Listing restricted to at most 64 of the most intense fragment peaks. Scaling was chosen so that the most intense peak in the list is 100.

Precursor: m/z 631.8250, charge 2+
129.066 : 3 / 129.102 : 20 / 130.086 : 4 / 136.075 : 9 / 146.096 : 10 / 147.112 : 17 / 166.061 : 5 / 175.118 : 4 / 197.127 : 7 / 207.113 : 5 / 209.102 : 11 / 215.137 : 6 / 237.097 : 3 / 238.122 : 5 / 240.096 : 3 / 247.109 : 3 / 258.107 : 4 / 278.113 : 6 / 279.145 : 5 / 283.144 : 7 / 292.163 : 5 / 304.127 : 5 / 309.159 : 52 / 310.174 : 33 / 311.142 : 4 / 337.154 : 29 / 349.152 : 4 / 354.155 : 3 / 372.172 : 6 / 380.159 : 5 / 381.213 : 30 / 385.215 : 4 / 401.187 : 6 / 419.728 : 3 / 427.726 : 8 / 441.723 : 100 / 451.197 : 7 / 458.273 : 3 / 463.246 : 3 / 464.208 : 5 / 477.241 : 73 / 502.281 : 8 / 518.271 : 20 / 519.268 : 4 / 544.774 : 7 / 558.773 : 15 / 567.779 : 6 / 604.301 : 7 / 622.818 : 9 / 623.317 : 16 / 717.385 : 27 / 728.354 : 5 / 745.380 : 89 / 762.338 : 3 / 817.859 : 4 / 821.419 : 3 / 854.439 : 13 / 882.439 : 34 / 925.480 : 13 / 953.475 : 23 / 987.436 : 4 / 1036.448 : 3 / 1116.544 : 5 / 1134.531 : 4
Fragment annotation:
147.11,y1 +K
310.17,y2 +Y
381.21,y3 +A
518.27,y4 +H
464.21,b3 +RC[+57.0215]F
745.38,b6 +PAI
882.44,b7 +H
441.72,b7^2
953.48,b8 +A
477.24,b8^2
1116.54,b9 +Y
558.77,b9^2
129.10,y1-H2O
130.09,y1-NH3
292.16,y2-H2O
728.35,b6-NH3
717.39,a6
854.44,a7
925.48,a8
622.82,precursor-H2O^2
623.32,precursor-NH3^2
209.10,internal HA
136.08,imm Y
Matches:
- RC[+57.0215]FPAIHAYK - very strong, 99%
Modifications: carbamidomethylation on C2
Elemental formula: C58H87N17O13S
Precursor error: -2.8 ppm
Cleavages seen: 5 of 9
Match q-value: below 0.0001
Protein's organism: Homo sapiens
Observed mass: 1261.635 Da
Residues the ladder does not order: R1-F3, P4-I6

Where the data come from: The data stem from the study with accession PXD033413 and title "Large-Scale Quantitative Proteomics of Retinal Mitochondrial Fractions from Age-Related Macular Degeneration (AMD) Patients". Biological source: Homo sapiens. Sample conditions: material: retinal pigment epithelium, organelle-enriched fraction; clinical group: no AMD (Minnesota Grading System stage 1). The peptides come from proteins digested with trypsin. Acquired on Orbitrap Fusion Lumos.